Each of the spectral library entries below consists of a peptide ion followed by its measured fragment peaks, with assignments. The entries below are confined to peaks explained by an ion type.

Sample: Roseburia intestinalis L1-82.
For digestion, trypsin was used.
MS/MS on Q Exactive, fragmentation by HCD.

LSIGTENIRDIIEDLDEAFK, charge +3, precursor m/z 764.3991
(159.076, 55) <internal-GT>
(171.112, 83) <internal-IG>
(173.128, 828) <a2>
(183.113, 139) <y3++>
(199.180, 69) <internal-II-CO>
(201.087, 50) <internal-EA>
(201.123, 689) <b2>
(215.139, 108) <internal-IE-CO>
(219.113, 56) <internal-AF>
(227.175, 76) <internal-II>
(228.134, 56) <internal-NI>
(229.118, 135) <internal-DI>
(243.134, 53) <internal-IE>
(245.076, 198) <internal-ED>
(258.144, 62) <internal-SIG>
(276.170, 71) <y2-H2O>
(294.181, 591) <y2>
(296.197, 172) <b3-H2O>
(316.113, 111) <internal-DEA>
(344.144, 63) <internal-DLD>
(358.161, 102) <internal-IED>
(365.218, 328) <y3>
(473.187, 94) <internal-EDLD>
(476.251, 86) <y4-H2O>
(492.780, 66) <b9++>
(494.260, 339) <y4>
(609.288, 155) <y5>
(722.371, 216) <y6>
(837.398, 179) <y7>
(845.938, 88) <y14++>
(899.456, 167) <b16++>
(910.459, 139) <y15++>
(960.980, 236) <y16++>
(966.439, 243) <y8>
(980.484, 144) <y17-H2O++>
(989.491, 1000) <y17++>
(1046.033, 413) <y18++>
(1079.526, 128) <y9>
(1080.537, 162) <y19-H2O++>
(1089.551, 389) <y19++>
(1099.572, 79) <b10>
(1100.578, 81) <b10 13C>
Estimated probability: 0.99

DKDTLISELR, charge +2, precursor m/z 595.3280
(84.045, 152) <E-H2O immonium>
(84.081, 670) <K-NH3 immonium>
(86.097, 1000) <L/I immonium>
(88.040, 62) <a1>
(102.055, 106) <E immonium>
(158.092, 69) <y1-NH3>
(175.119, 338) <y1>
(187.144, 110) <internal-TL-CO>
(215.139, 84) <internal-TL>
(217.082, 76) <internal-DT>
(226.118, 515) <b2-H2O>
(227.103, 109) <b2-NH3>
(244.129, 244) <b2>
(271.176, 66) <y2-NH3>
(288.203, 338) <y2>
(341.146, 122) <b3-H2O>
(359.156, 266) <b3>
(460.204, 85) <b4>
(504.278, 296) <y4>
(537.813, 103) <y9++>
(573.288, 57) <b5>
(586.318, 68) <parent-H2O++>
(617.362, 499) <y5>
(730.445, 278) <y6>
(831.493, 420) <y7>
(928.507, 71) <y8-H2O>
(946.520, 768) <y8>
Estimated probability: 0.99

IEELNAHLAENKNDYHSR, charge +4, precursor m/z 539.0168
(175.119, 237) <y1>
(209.103, 144) <internal-AH>
(215.139, 1000) <a2>
(223.155, 127) <internal-HL-CO>
(228.134, 102) <internal-LN>
(231.097, 268) <internal-EE-CO>
(241.081, 152) <internal-EE-H2O>
(243.134, 391) <b2>
(243.145, 64) <internal-NK>
(251.150, 126) <internal-HL>
(259.092, 265) <internal-EE>
(262.150, 176) <y2>
(322.187, 89) <internal-AHL>
(323.146, 96) <internal-NAH>
(396.172, 82) <y6++>
(399.210, 254) <y3>
(436.230, 106) <internal-LNAH>
(517.244, 144) <y8++>
(562.273, 402) <y4>
(608.770, 53) <y10-NH3++>
(617.282, 147) <y10++>
(665.313, 102) <y11-NH3++>
(673.826, 187) <y11++>
(677.299, 337) <y5>
(742.356, 173) <y12++>
(777.875, 119) <y13++>
(778.372, 124) <y13++ 13C>
(791.341, 557) <y6>
(834.893, 148) <y14++>
(835.395, 196) <y14++ 13C>
(891.436, 120) <y15++>
(1033.485, 103) <y8>
(1162.520, 89) <y9>
(1233.550, 217) <y10>
Estimated probability: 0.99

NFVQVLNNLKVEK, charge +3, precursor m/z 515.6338
(120.081, 570) <F immonium>
(129.102, 248) <y1-H2O>
(130.086, 122) <y1-NH3>
(147.113, 199) <y1>
(200.139, 316) <internal-VQ-CO>
(201.123, 303) <internal-VE-CO>
(211.108, 144) <internal-VE-H2O>
(228.134, 558) <internal-VQ>
(229.093, 59) <internal-NN>
(229.118, 151) <internal-VE>
(234.123, 1000) <a2>
(245.092, 56) <b2-NH3>
(258.145, 108) <y2-H2O>
(262.118, 274) <b2>
(276.155, 111) <y2>
(327.202, 117) <internal-VQV>
(342.177, 115) <internal-LNN>
(357.212, 39) <y3-H2O>
(361.186, 166) <b3>
(375.223, 108) <y3>
(422.748, 69) <y7++>
(479.290, 103) <y8++>
(503.318, 120) <y4>
(528.824, 87) <y9++>
(583.848, 149) <y10-H2O++>
(584.342, 287) <y10-NH3++>
(592.853, 42) <y10++>
(616.402, 58) <y5>
(642.388, 53) <y11++>
(730.446, 65) <y6>
(827.461, 50) <y7-NH3>
(844.487, 201) <y7>
(957.572, 252) <y8>
(1056.641, 163) <y9>
Estimated probability: 0.99

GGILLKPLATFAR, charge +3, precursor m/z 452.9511
(101.108, 26) <K immonium>
(115.050, 74) <b2>
(120.081, 153) <F immonium>
(143.118, 116) <internal-GI-CO>
(158.092, 40) <y1-NH3>
(171.113, 27) <internal-GI>
(175.119, 204) <y1>
(183.149, 163) <internal-PL-CO>
(199.180, 275) <internal-IL-CO>
(200.139, 77) <a3>
(211.144, 95) <internal-PL>
(227.175, 114) <internal-IL>
(228.134, 339) <b3>
(229.127, 39) <y2-NH3>
(242.186, 185) <internal-LK>
(246.156, 112) <y2>
(247.639, 22) <y4++>
(282.181, 55) <internal-PLA>
(313.223, 56) <a4>
(339.239, 29) <internal-LKP>
(341.218, 72) <b4>
(376.198, 24) <y3-NH3>
(379.221, 39) <y7-H2O++>
(383.229, 25) <internal-PLAT>
(388.226, 189) <y7++>
(393.224, 169) <y3>
(410.276, 37) <internal-KPLA>
(443.269, 35) <y8-H2O++>
(443.770, 39) <y8-H2O++ 13C>
(494.272, 223) <y4>
(565.310, 247) <y5>
(565.357, 24) <y10++>
(678.393, 103) <y6>
(757.436, 143) <y7-H2O>
(775.445, 1000) <y7>
(903.542, 73) <y8>
Estimated probability: 0.99